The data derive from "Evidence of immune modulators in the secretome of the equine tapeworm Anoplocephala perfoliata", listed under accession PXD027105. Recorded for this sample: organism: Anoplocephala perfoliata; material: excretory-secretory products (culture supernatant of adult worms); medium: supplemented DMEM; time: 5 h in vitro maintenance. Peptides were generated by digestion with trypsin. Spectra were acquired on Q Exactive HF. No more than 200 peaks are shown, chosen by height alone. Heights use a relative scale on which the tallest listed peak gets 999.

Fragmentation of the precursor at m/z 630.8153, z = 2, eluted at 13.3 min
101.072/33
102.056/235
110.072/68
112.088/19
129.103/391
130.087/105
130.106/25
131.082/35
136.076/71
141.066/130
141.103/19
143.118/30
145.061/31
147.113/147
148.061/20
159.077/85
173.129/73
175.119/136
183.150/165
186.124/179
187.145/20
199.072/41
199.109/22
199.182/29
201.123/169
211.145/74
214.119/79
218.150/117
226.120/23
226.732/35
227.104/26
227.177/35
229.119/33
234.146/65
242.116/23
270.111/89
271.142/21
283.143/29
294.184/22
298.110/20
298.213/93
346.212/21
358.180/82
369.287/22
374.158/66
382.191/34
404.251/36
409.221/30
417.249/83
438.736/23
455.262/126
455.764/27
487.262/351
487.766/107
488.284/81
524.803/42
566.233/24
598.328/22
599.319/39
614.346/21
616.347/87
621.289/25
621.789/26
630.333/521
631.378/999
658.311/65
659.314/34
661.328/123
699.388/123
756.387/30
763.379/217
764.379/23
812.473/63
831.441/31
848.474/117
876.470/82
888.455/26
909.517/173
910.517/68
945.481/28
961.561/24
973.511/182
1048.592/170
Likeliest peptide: ASEPLM(ox)QAAQAK (99%)
PTMs: oxidation on M6
Elemental formula: C52H89N15O19S
Calculated monoisotopic mass: 1259.6180 Da
Intensity explained: 45%
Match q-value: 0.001
Precursor neutral mass: 1259.616 Da
Residues whose order the peaks leave open: A1-S2
Peak assignments: imm. Q at 101.07, imm. E at 102.06, y1-H2O at 129.10, y1-NH3 at 130.09, y1-H2O 13C at 130.11, a2 at 131.08, b2-H2O at 141.07, y1 at 147.11, b2 at 159.08, y2-NH3 at 201.12, y2 at 218.15, b3-H2O at 270.11, int(QAA) at 271.14, y3 at 346.21, int(PLM(ox)) at 358.18, y7++ at 382.19, y4 at 417.25, y8++ at 438.74, y9-CH4SO++ at 455.26, y9-CH4SO++ 13C at 455.76, y9++ at 487.26, y9++ 13C at 487.77, y5 at 488.28, y6-NH3 at 599.32, y6 at 616.35, y7 at 763.38, y7 13C at 764.38, y8 at 876.47, y9-CH4SO at 909.52, y9-CH4SO 13C at 910.52, y9 at 973.51